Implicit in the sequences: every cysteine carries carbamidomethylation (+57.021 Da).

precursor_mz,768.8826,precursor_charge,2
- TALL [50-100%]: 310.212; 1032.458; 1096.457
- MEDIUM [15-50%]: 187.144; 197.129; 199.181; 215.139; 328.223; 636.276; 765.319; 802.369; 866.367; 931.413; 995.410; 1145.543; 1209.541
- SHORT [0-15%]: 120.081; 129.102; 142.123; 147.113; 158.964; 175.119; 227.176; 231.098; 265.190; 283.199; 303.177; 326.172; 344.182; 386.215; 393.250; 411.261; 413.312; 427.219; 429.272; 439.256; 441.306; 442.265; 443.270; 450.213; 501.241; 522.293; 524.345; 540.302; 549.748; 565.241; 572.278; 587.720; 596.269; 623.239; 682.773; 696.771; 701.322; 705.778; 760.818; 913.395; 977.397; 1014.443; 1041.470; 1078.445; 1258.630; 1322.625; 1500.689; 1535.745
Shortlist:
1. ITLITETEADM(ox)QR | 99%
Mods: oxidation on M11; Chemical formula: C63H109N17O25S; Precursor mass error: +0.3 ppm; Matched intensity: 86%; Measured neutral mass: 1535.751 Da
Assigned peaks: 175.119: y1+; 303.177: y2+; 450.213: y3+; 565.241: y4+; 636.276: y5+; 765.319: y6+; 866.367: y7+; 995.410: y8+; 1096.457: y9+; 1209.541: y10+; 1322.625: y11+; 215.139: b2+; 328.223: b3+; 441.306: b4+; 386.215: y3-CH4SO+; 501.241: y4-CH4SO+; 572.278: y5-CH4SO+; 701.322: y6-CH4SO+; 802.369: y7-CH4SO+; 931.413: y8-CH4SO+; 977.397: y8-H2O+; 1032.458: y9-CH4SO+; 1078.445: y9-H2O+; 1145.543: y10-CH4SO+; 596.269: y10-H2O++; 1258.630: y11-CH4SO+; 197.129: b2-H2O+; 310.212: b3-H2O+; 524.345: b5-H2O+; 187.144: a2+; 413.312: a4+; 199.181: int. LI-CO; 227.176: int. LI; 231.098: int. TE; 326.172: int. ITE-H2O; 344.182: int. ITE; 429.272: int. TLIT

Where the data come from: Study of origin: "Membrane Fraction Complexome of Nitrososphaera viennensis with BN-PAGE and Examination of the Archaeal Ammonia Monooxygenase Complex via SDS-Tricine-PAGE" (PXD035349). The sample material stems from Nitrososphaera viennensis EN76. Conditions of this sample: strain: EN76; material: membrane fraction; medium: freshwater medium with ammonium chloride and pyruvate; setting: continuous bioreactor culture; extract: n-dodecyl-beta-D-maltoside solubilised membrane proteins, gel bands. Proteins were subjected to digestion with trypsin. Which instrument? Q Exactive HF. Fragments with a clear isotope pattern were recalculated as singly charged ions.